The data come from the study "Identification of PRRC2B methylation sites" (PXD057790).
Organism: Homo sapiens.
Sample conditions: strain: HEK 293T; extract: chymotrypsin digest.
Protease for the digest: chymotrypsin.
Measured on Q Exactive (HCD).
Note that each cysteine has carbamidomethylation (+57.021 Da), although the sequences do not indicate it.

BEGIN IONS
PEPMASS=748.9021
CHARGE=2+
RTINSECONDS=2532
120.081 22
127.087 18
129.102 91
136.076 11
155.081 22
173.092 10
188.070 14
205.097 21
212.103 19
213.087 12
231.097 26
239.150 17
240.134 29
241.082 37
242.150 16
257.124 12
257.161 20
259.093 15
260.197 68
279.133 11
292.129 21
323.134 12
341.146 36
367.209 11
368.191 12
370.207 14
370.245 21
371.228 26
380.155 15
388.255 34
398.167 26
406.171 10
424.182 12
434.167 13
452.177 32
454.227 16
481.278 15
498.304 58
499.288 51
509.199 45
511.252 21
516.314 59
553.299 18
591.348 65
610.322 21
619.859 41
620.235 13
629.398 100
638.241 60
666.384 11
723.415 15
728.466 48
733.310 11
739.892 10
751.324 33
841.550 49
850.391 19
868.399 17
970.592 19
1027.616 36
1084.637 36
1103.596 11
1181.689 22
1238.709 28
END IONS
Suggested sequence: EEGPGGELVIQQKL
ID confidence: 99%
Chemical formula: C65H109N17O23
Backbone bonds with an ion: 11 of 13
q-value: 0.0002
Source protein: GTPase Era, mitochondrial (ERAL1, O75616)
Position in protein: 376-389
Taxon: Homo sapiens
Order not shown by the fragments: K13-L14
Identified fragments: y5 = 629.398, y2 = 260.197, y11^2+ = 591.348, b7-H2O = 638.241, y4 = 516.314, y4-H2O = 498.304, y4-NH3 = 499.288, y7 = 841.550, y6 = 728.466, b6-H2O = 509.199, y12^2+ = 619.859, b2-H2O = 241.082, y10 = 1084.637, int(EGPG) = 341.146, y9 = 1027.616, y3 = 388.255, b8-H2O = 751.324, b5-H2O = 452.177, y12 = 1238.709, y3-NH3 = 371.228, a2 = 231.097, y11 = 1181.689, int(GP) = 155.081, y3-H2O = 370.245, int(QK) = 257.161, int(GPG) = 212.103, y8 = 970.592, b9-H2O = 850.391, int(PGGELV) = 553.299, int(GP-CO) = 127.087, b9 = 868.399, int(IQ) = 242.150, int(PGGEL) = 454.227, b2 = 259.093, int(IQQ) = 370.207, int(QQ) = 257.124, parent-H2O^2+ = 739.892